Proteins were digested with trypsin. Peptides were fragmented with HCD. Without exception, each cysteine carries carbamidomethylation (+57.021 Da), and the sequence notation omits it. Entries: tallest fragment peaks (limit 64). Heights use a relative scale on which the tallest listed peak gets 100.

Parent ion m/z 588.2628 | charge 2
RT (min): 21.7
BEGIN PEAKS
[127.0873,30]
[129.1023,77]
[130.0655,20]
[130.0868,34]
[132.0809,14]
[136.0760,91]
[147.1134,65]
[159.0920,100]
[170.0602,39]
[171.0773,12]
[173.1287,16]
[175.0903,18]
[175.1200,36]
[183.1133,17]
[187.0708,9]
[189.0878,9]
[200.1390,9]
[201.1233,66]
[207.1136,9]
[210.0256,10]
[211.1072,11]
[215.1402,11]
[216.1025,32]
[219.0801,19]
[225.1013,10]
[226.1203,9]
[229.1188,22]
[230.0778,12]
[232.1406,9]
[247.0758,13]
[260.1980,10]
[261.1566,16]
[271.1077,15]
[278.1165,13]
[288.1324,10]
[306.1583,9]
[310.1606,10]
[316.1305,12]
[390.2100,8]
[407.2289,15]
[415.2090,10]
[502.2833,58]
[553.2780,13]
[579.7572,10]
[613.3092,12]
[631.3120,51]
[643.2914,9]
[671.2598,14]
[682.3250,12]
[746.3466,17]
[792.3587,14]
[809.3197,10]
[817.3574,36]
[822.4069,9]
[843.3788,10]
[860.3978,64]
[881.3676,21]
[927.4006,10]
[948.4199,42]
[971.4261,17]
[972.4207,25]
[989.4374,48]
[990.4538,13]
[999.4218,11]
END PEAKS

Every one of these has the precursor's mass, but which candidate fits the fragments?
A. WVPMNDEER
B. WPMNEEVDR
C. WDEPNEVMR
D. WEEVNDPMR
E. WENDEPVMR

Candidate E: WENDEPVMR. Tally of matched b and y ions: 2 for A, 2 for B, 3 for C, 5 for D and 7 for E.

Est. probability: 0.99
Fragment annotation: 159.09 imm W | 175.12 y1 | 288.13 a2 | 306.16 y2 | 316.13 b2 | 502.28 y4 | 579.76 precursor-NH3²⁺ | 613.31 y5-H2O | 746.35 y6 | 843.38 y7-NH3 | 860.40 y7 | 971.43 y8-H2O | 972.42 y8-NH3 | 989.44 y8